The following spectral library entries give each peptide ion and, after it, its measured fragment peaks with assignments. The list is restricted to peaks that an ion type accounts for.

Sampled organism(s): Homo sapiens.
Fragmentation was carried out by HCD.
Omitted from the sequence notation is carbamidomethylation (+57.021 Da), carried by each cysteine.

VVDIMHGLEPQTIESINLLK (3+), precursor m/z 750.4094
171.148 [48] (a2)
187.143 [12] (y3++)
195.087 [3] (HG internal)
198.123 [4] (PQ-CO internal)
199.143 [17] (b2)
201.122 [4] (SI internal)
215.138 [7] (TI internal)
226.118 [30] (PQ internal)
228.133 [7] (IN internal)
260.196 [12] (y2)
309.154 [20] (PQT-H2O internal)
314.170 [15] (b3)
315.166 [7] (SIN internal)
327.165 [12] (PQT internal)
341.217 [3] (INL internal)
373.278 [3] (y3)
437.213 [16] (HGLE internal)
487.322 [16] (y4)
497.216 [3] (DIMH internal)
558.291 [3] (b5)
600.404 [9] (y5)
619.361 [14] (y11-H2O++)
619.857 [15] (y11-NH3++)
628.366 [19] (y11++)
651.824 [7] (b12-H2O++)
652.324 [13] (b12-NH3++)
660.831 [8] (b12++)
687.437 [35] (y6)
695.353 [11] (b6)
752.372 [12] (b7)
798.476 [4] (y7-H2O)
816.479 [75] (y7)
837.465 [8] (y15-H2O++)
865.454 [22] (b8)
929.565 [29] (y8)
968.519 [7] (y17++)
994.499 [100] (b9)
1017.535 [3] (y18-NH3++)
1026.047 [14] (y18++)
1030.610 [40] (y9)
1141.646 [4] (y10-NH3)
1219.613 [7] (b11)
1237.714 [4] (y11-H2O)
1255.724 [9] (y11)
1302.643 [9] (b12-H2O)
1320.644 [7] (b12)
Confidence: 0.99

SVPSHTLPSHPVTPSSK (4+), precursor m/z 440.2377
110.072 [32] (imm H)
129.103 [8] (y1-H2O)
130.087 [4] (y1-NH3)
147.114 [5] (y1)
157.098 [4] (PS-CO internal)
159.114 [100] (a2)
169.135 [5] (VP-CO internal)
185.093 [3] (PS internal)
187.109 [17] (b2)
197.130 [4] (VP internal)
225.098 [6] (SH internal)
234.146 [4] (y2)
239.115 [3] (HT internal)
298.178 [3] (LPS internal)
304.141 [6] (PSH-H2O internal)
321.180 [3] (y3)
322.152 [5] (PSH internal)
326.147 [2] (SHT internal)
349.198 [3] (y7-H2O++)
358.205 [27] (y7++)
400.221 [3] (y4-H2O)
418.234 [16] (y4)
423.201 [5] (PSHT internal)
426.734 [4] (y8++)
463.252 [12] (y13+++)
492.262 [7] (y14+++)
501.267 [4] (y5-H2O)
518.276 [10] (PSHPV internal)
518.778 [16] (y10++)
519.280 [32] (y5)
524.614 [20] (y15+++)
536.285 [10] (PSHTL internal)
569.297 [2] (PVTPSS internal)
575.322 [4] (y11++)
575.821 [4] (y11++ iso1)
618.349 [7] (y6)
625.844 [6] (y12++)
685.369 [2] (y13-H2O++)
694.372 [4] (y13++)
697.387 [3] (y7-H2O)
715.402 [42] (y7)
737.887 [2] (y14++)
1036.549 [7] (y10)
Confidence: 0.99